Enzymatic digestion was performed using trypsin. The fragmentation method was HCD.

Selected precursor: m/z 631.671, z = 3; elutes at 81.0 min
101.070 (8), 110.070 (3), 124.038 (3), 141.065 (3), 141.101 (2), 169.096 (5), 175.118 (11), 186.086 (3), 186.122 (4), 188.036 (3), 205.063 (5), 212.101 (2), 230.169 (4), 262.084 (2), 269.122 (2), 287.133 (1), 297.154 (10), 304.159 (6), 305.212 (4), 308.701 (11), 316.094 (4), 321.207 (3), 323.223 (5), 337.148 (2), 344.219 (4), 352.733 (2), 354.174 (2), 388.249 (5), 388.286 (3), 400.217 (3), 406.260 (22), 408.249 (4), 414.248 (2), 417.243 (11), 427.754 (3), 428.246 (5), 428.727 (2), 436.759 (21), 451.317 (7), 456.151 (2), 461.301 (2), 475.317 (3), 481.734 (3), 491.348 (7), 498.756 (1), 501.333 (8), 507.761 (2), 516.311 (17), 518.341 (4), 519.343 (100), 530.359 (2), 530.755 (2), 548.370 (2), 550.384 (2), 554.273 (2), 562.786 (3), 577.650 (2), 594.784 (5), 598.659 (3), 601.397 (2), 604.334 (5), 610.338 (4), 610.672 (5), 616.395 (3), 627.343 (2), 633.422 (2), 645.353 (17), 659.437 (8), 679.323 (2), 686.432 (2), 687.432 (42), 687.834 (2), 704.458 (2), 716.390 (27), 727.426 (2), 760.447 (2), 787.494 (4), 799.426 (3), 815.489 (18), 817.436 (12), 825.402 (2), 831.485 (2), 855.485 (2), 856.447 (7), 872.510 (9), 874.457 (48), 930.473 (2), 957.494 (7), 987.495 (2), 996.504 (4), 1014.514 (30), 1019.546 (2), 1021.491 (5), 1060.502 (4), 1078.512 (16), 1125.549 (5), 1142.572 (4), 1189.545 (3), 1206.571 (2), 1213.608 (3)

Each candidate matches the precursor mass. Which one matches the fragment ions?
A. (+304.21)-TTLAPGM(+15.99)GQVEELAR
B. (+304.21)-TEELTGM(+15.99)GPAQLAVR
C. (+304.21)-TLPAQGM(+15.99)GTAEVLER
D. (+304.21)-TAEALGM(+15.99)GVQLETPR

Candidate C, (+304.21)-TLPAQGM(+15.99)GTAEVLER. Counting the matched b and y ions gives 3 for A, 2 for B, 19 for C and 2 for D.

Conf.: 0.99
Fragment assignments: 175.12 y1, 304.16 y2, 417.24 y3, 516.31 y4, 645.35 y5, 716.39 y6, 817.44 y7, 874.46 y8, 1021.49 y9, 1078.51 y10, 1206.57 y11, 687.83 y13(2+), 406.26 b1, 519.34 b2, 616.40 b3, 687.43 b4, 815.49 b5, 872.51 b6, 1019.55 b7, 287.13 y2-NH3, 400.22 y3-NH3, 627.34 y5-H2O, 799.43 y7-H2O, 856.45 y8-H2O, 428.73 y8-H2O(2+), 957.49 y9-CH4SO, 1014.51 y10-CH4SO, 1060.50 y10-H2O, 530.76 y10-H2O(2+), 1142.57 y11-CH4SO, 1189.55 y11-NH3, 594.78 y11-H2O(2+), 1213.61 y12-CH4SO, 679.32 y13-NH3(2+), 501.33 b2-H2O, 855.49 b6-NH3, 491.35 a2, 659.44 a4, 787.49 a5, 610.34 precursor-CH4SO(3+), 141.10 internal-PA-CO, 169.10 internal-PA, 186.09 internal-QG, 205.06 internal-GM(+15.99), 262.08 internal-GM(+15.99)G, 297.15 internal-PAQ, 354.17 internal-PAQG, 101.07 Imm-Q, 305.21 intact tag, 610.67 precursor-CH4SO(3+) 13C